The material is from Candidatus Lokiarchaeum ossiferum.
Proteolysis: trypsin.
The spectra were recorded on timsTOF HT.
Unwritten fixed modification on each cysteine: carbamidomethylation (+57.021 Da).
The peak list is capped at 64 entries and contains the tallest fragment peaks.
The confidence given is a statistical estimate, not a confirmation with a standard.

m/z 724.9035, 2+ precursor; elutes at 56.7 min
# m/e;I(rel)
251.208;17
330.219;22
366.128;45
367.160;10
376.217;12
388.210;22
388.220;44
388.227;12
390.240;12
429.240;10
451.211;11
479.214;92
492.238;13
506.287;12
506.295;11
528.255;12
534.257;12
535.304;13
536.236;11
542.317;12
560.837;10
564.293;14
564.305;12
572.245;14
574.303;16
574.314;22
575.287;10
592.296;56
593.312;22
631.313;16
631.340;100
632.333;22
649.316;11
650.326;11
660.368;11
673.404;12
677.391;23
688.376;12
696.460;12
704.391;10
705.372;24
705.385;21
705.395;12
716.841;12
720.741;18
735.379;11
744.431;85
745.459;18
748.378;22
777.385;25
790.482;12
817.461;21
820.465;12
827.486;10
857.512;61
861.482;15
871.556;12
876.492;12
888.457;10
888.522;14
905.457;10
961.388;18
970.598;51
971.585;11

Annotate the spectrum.
y7 at 631.340, b4 at 479.214, y8 at 744.431, y9 at 857.512, b5 at 592.296, y10 at 970.598, b3 at 366.128, y4 at 388.220, a6 at 677.391, y6 at 574.314, b6 at 705.385, a5 at 564.305, YLL internal at 390.240

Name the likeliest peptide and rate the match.
SDYLLLLGSVPGSK (confidence 0.99)